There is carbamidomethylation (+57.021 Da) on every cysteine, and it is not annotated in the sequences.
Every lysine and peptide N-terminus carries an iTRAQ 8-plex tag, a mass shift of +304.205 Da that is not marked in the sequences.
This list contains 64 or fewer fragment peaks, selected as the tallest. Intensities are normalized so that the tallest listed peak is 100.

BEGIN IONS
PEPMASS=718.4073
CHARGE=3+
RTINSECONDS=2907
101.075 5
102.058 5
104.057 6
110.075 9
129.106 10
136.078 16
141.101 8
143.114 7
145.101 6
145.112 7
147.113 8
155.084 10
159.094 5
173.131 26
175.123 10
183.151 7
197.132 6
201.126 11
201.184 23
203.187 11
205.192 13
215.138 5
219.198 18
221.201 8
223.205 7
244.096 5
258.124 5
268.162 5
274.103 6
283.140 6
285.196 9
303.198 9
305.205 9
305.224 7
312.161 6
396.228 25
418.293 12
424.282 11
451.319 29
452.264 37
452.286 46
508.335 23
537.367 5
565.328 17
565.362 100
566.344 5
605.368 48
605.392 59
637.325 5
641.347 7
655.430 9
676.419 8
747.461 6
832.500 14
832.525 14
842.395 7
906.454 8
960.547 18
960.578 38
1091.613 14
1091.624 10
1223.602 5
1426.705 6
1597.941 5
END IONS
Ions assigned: 451.32 y1+, 508.34 y2+, 605.39 y3+, 303.20 y3++, 676.42 y4+, 747.46 y5+, 452.29 b1+, 565.36 b2+, 832.53 b5+, 960.58 b6+, 1091.62 b7+, 424.28 a1+, 537.37 a2+, 268.16 IPG internal, 274.10 SDA internal
Match: FIPGLQMLSDAAPGK, almost certain
Calculated mass: 2152.2176 Da; Intensity explained: 41%; Taxon: Felis catus; Neutral mass: 2152.200 Da

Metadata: The sample analysed here came from Felis catus. Recorded for this sample: time: 7 days post-infection. Digestion: trypsin. Measured on TripleTOF 5600.